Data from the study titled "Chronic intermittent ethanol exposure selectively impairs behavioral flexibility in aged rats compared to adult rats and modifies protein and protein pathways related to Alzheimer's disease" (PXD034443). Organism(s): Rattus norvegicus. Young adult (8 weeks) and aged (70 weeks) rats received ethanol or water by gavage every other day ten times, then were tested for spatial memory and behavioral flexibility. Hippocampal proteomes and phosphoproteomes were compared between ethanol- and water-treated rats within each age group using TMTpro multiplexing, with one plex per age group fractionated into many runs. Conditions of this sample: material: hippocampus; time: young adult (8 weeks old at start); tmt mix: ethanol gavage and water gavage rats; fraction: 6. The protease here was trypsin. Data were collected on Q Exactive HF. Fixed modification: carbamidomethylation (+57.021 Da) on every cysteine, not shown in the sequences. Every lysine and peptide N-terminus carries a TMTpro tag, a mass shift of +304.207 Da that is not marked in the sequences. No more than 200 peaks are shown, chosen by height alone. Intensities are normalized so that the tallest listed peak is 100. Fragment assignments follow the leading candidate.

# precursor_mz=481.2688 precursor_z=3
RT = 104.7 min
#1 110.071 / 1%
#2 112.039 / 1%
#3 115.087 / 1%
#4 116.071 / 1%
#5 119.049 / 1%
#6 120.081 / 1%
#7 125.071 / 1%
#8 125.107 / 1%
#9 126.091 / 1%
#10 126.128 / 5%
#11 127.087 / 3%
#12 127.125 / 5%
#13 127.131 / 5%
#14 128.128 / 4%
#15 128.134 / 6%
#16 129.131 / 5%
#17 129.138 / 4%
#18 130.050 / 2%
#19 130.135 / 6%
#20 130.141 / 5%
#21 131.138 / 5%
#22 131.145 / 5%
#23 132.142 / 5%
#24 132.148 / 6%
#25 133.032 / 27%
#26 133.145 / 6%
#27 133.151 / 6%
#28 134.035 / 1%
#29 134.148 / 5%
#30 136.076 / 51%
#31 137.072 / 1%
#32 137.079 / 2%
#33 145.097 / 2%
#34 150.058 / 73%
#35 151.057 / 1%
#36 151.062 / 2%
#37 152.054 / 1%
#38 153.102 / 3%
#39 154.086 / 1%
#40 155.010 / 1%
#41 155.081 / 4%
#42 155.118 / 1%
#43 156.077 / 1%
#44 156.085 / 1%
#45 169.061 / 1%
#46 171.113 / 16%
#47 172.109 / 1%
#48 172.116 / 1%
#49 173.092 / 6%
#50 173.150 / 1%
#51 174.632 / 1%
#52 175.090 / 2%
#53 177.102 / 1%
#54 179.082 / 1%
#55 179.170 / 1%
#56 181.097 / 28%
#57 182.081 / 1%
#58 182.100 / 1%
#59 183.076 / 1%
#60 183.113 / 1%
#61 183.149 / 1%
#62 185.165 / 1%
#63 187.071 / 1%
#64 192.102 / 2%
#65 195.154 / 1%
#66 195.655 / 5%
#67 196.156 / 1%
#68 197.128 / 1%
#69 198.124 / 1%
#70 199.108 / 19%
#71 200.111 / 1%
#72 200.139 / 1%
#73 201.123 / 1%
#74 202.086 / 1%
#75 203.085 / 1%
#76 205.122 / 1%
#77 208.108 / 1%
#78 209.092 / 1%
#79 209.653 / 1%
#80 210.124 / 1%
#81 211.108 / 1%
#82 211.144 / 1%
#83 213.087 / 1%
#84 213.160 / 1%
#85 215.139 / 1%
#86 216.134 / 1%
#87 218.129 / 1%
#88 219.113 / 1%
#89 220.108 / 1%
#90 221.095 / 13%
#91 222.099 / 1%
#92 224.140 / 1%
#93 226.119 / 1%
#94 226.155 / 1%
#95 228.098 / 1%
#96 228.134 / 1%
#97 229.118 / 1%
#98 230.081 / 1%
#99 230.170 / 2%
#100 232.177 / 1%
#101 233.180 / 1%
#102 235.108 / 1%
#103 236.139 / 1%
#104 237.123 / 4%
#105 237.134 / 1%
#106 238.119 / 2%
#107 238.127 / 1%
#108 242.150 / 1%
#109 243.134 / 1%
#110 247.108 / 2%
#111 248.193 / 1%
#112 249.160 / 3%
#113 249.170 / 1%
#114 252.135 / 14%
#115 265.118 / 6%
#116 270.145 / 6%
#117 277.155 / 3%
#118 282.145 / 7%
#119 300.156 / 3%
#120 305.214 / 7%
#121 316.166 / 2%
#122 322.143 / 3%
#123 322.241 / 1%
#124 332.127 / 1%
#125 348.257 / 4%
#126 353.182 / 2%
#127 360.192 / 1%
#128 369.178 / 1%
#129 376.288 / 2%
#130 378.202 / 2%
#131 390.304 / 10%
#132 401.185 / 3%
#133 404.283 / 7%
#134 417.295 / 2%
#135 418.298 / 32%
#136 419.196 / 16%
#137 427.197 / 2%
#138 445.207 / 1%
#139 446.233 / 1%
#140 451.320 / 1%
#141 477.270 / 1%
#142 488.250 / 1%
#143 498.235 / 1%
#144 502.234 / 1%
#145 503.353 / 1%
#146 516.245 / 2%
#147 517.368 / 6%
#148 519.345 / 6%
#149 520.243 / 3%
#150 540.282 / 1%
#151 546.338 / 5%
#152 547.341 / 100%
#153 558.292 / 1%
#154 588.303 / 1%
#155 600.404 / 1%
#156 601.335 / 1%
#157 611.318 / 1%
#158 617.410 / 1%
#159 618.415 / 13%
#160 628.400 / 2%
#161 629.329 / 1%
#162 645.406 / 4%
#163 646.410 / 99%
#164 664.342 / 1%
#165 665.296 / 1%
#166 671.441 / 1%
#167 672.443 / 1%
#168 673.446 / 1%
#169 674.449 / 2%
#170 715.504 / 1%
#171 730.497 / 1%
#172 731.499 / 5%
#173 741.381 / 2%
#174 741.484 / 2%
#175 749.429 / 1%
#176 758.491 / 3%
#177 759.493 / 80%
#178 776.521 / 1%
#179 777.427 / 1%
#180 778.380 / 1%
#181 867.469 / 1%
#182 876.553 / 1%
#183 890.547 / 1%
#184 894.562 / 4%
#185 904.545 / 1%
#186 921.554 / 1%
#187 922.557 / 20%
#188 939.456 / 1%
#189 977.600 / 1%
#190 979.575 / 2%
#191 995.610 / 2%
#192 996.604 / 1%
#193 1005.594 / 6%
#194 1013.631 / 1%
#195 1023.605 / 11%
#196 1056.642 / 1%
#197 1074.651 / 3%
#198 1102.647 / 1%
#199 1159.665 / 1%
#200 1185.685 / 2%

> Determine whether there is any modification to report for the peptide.
No.

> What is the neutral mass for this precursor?
It comes to 1440.785 Da, via (m/z − 1.00728) × 3.

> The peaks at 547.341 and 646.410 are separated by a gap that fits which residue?
The gap is 99.069, which matches valine (V), residue mass 99.068.

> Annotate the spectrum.
- 547.341: b2
- 646.410: b3
- 759.493: b4
- 150.058: y1
- 136.076: immonium Y
- 418.298: b1
- 181.097: internal-TP-H2O
- 922.557: b5
- 199.108: internal-TP
- 419.196: y4
- 171.113: internal-TP-CO
- 252.135: internal-PTA-H2O
- 221.095: y2
- 618.415: a3
- 1023.605: b6
- 390.304: a1
- 282.145: internal-TPT-H2O
- 305.214: tag ion
- 173.092: internal-TA
- 133.145: reporter
- 132.148: reporter
- 519.345: a2
- 133.151: reporter
- 270.145: internal-PTA
- 1005.594: b6-H2O
- 265.118: internal-YT
- 128.134: reporter
- 130.135: reporter
- 134.148: reporter
- 131.138: reporter
- 127.125: reporter
- 126.128: reporter
- 132.142: reporter
- 131.145: reporter
- 127.131: reporter
- 129.131: reporter
- 130.141: reporter
- 731.499: a4
- 129.138: reporter
- 128.128: reporter
- 894.562: a5
- 155.081: internal-TA-H2O
- 237.123: internal-YT-CO
- 277.155: internal-LY
- 249.160: internal-LY-CO
- 520.243: y5
- 322.143: y3
- 300.156: internal-TPT
- 401.185: y4-H2O
- 741.484: b4-H2O
- 378.202: internal-LYT
- 145.097: internal-TA-CO
- 137.079: immonium Y isotope
- 247.108: internal-YT-H2O
- 151.062: y1 isotope
- 628.400: b3-H2O
- 995.610: a6
- 182.100: internal-TP-H2O isotope
- 360.192: internal-LYT-H2O
- 185.165: internal-VL-CO
- 665.296: y6-H2O
- 213.160: internal-VL
- 502.234: y5-H2O
- 172.116: internal-TP-CO isotope
- 200.111: internal-TP isotope
- 904.545: b5-H2O
- 477.270: internal-VLYT
- 222.099: y2 isotope
- 201.123: internal-EV-CO
- 229.118: internal-EV
- 996.604: a6 isotope
- 1102.647: b7-H2O
- 156.085: internal-TA-H2O isotope
- 778.380: y7-H2O
- 203.085: y2-H2O
- 238.127: internal-YT-CO isotope
- 211.108: internal-EV-H2O

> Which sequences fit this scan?
IEVLYTPTAM 99%

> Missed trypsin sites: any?
Missed sites: 0.

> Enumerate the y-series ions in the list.
y1, y2, y3, y4 and y5.

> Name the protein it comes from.
Cell adhesion molecule 3 (Cadm3, Q1WIM3), residues 225 to 234.